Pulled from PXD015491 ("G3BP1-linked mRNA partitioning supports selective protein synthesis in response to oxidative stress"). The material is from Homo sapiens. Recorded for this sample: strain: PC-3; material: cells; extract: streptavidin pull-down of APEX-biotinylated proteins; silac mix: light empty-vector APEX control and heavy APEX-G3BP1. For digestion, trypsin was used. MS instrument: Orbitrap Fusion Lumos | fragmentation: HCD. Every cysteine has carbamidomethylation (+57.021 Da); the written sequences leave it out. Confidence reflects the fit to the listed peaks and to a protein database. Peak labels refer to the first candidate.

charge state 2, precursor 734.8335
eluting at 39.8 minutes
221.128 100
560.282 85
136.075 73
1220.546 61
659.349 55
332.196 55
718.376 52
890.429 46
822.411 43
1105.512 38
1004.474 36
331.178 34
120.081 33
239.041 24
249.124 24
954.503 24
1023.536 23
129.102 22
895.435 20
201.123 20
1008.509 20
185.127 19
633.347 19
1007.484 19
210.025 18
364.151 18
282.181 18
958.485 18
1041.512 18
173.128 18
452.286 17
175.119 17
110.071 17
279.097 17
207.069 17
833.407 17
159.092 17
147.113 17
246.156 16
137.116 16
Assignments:
m/z 120.081: F immonium
m/z 185.127: y1
m/z 221.128: a2
m/z 249.124: b2
m/z 332.196: y2
m/z 364.151: b3
m/z 718.376: y6
m/z 833.407: y7
m/z 890.429: y8
m/z 1004.474: y9
m/z 1105.512: y10
m/z 1220.546: y11
Peptide: TFDTNGDGTIDFR(+10) - very high
Calculated monoisotopic mass: 1467.6506 Da; Precursor mass error: +1.3 ppm; Bond coverage: 8 of 12; Species: Homo sapiens; Measured neutral mass: 1467.652 Da; Residues whose order the peaks leave open: T1-F2, G8-D11